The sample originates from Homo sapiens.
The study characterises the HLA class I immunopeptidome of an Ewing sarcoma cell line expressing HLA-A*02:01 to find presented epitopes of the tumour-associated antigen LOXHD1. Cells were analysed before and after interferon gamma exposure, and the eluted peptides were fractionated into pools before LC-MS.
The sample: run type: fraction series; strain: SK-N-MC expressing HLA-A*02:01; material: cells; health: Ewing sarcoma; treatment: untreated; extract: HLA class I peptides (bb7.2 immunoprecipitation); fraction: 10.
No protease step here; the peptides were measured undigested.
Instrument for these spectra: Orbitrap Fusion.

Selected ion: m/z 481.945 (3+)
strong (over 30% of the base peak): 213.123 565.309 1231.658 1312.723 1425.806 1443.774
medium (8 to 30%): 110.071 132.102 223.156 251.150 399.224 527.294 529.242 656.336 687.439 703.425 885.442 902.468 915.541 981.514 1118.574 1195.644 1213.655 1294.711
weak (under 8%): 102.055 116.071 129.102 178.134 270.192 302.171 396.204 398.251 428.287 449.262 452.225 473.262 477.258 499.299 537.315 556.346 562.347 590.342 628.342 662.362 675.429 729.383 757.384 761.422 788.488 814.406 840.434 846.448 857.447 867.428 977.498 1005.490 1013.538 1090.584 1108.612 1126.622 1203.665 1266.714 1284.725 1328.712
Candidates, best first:
  RLQEETGAKISVL - 99%
Mods: none; Bonds covered: 11 of 12; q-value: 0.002; From protein: KH domain-containing, RNA-binding, signal transduction-associated protein 1 (KHDRBS1, Q07666); Taxon: Homo sapiens
Interpreted peaks: 132.102 is y1; 687.439 is y7; 788.488 is y8; 270.192 is b2; 398.251 is b3; 527.294 is b4; 656.336 is b5; 757.384 is b6; 814.406 is b7; 885.442 is b8; 1013.538 is b9; 1126.622 is b10; 1213.655 is b11; 1312.723 is b12; 867.428 is b8-H2O; 1108.612 is b10-H2O; 1195.644 is b11-H2O; 1294.711 is b12-H2O; 499.299 is a4; 628.342 is a5; 857.447 is a8; 1284.725 is a12; 428.287 is internal KISV; 102.055 is Imm-E
Apparently also in the isolation window: HLYDPKNHILPP/3 at m/z 481.93, with 116.071 is y1; 213.123 is y2; 251.150 is b2; 529.242 is b4; 915.541 is y8; 1005.490 is b8; 1118.574 is b9; 1231.658 is b10; 1328.712 is b11